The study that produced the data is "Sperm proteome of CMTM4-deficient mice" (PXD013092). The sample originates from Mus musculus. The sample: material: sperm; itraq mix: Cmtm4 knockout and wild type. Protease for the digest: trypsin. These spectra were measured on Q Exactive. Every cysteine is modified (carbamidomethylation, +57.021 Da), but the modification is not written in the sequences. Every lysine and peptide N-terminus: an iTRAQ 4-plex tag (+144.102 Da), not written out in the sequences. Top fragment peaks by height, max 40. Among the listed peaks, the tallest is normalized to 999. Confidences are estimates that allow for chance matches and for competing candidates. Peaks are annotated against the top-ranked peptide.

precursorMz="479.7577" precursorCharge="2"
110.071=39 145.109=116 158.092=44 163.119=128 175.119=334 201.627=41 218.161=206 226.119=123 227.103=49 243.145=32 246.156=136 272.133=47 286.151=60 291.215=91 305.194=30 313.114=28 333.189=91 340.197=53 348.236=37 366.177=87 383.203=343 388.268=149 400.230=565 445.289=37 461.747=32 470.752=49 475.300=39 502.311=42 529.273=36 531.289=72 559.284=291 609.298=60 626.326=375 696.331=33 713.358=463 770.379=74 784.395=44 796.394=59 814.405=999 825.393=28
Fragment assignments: 175.12 (y1 +R) | 400.23 (y3 +PQ) | 529.27 (y4 +E) | 626.33 (y5 +P) | 713.36 (y6 +S) | 246.16 (b1 +T) | 333.19 (b2 +S) | 559.28 (b4 +PE) | 784.40 (b6 +PQ) | 158.09 (y1-NH3) | 286.15 (y2-NH3) | 383.20 (y3-NH3) | 609.30 (y5-NH3) | 696.33 (y6-NH3) | 218.16 (a1) | 305.19 (a2) | 531.29 (a4) | 470.75 (parent-H2O(2+)) | 226.12 (int PQ) | 227.10 (int PE) | 145.11 (whole tag)
Shortlist: {"TSPEPQR": "99%"}
Modified residues: only the fixed ones | Elemental formula: C37[13C]3H67N12[15N]O14 | Calculated monoisotopic mass: 957.5001 Da | Share of listed intensity explained: 63% | Backbone bonds with an ion: 5 of 6 | Protein match: Large proline-rich protein BAG6 (Bag6, Q9Z1R2) | Neutral mass: 957.501 Da